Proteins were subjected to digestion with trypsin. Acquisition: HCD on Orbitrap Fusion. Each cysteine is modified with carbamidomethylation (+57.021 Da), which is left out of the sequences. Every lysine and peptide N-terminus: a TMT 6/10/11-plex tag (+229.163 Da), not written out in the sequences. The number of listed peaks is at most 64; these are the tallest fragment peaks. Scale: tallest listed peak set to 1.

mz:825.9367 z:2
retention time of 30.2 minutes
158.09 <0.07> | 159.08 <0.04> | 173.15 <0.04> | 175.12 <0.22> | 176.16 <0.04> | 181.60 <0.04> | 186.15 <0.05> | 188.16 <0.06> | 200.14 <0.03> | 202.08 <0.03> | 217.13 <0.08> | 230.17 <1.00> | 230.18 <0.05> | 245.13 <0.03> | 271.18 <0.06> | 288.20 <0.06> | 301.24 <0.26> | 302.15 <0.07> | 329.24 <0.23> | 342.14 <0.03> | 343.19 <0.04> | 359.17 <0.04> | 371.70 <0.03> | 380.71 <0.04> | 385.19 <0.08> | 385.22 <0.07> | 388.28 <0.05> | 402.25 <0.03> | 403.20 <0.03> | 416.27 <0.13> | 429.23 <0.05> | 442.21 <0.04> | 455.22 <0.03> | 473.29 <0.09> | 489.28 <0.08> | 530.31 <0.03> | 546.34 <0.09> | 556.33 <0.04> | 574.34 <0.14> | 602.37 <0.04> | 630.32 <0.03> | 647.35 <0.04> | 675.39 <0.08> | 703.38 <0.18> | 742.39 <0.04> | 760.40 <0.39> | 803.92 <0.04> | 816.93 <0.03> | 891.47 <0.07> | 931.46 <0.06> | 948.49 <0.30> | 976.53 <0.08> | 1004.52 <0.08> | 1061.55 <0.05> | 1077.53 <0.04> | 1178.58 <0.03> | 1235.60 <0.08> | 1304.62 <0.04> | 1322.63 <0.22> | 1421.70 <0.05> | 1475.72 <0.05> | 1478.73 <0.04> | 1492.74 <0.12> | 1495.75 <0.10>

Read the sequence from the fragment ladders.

With a charge of 2+, the precursor at m/z 825.9367 amounts to 1649.859 Da as a neutral molecule.

y ladder from the C-terminus, baseline water + proton = 19.018:
y1 175.12: +156.10 = R
y2 288.20: +113.08 = L/I
y3 402.25: +114.05 = N
y4 489.28: +87.03 = S
y6 647.35: +158.07 = tentatively A + S, or G + T, order unknown
y8 891.47: +244.12 = tentatively F + P, or L/I + M, order unknown
y9 948.49: +57.02 = G
y10 1077.53: +129.04 = E
y11 1178.58: +101.05 = T
y12 1235.60: +57.02 = G
y13 1322.63: +87.03 = S
The whole peptide (MH+) lies 328.24 above the last y ion, matching V with the terminal +229.16

Reading the b ions from the N-terminus, with a proton (1.007) as the start:
b1 329.24: +328.23 = V with the terminal +229.16
b2 416.27: +87.03 = S
b3 473.29: +57.02 = G
b4 574.34: +101.05 = T
b5 703.38: +129.04 = E
b6 760.40: +57.02 = G
b8 1004.52: +244.12 = tentatively F + P, or L/I + M, order unknown
b9 1061.55: +57.03 = G

Joining the ladders at b 1061.55 and y 489.28: 101.04 = T

What the steps support is VSGTEG[244.12 Da]GTSNLR; they leave the rest open. L is written for L/I.

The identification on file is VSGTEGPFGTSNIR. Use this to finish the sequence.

The gap of 244.12 is PF, calculated 244.121.
Peptide mass: 1649.858 Da (calculated).

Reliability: near certain
Marked peaks: 175.12 y1 | 288.20 y2 | 402.25 y3 | 489.28 y4 | 647.35 y6 | 891.47 y8 | 948.49 y9 | 1077.53 y10 | 1178.58 y11 | 1235.60 y12 | 1322.63 y13 | 329.24 b1 | 416.27 b2 | 473.29 b3 | 574.34 b4 | 703.38 b5 | 760.40 b6 | 1004.52 b8 | 1061.55 b9 | 158.09 y1-NH3 | 271.18 y2-NH3 | 385.22 y3-NH3 | 630.32 y6-NH3 | 931.46 y9-NH3 | 1304.62 y13-H2O | 556.33 b4-H2O | 742.39 b6-H2O | 301.24 a1 | 388.28 a2 | 546.34 a4 | 675.39 a5 | 976.53 a8 | 816.93 precursor-H2O 2+ | 159.08 internal-GT | 202.08 internal-SN | 217.13 internal-PF-CO | 245.13 internal-PF | 302.15 internal-GPF | 359.17 internal-GPFG | 403.20 internal-PFGT | 230.17 tag ion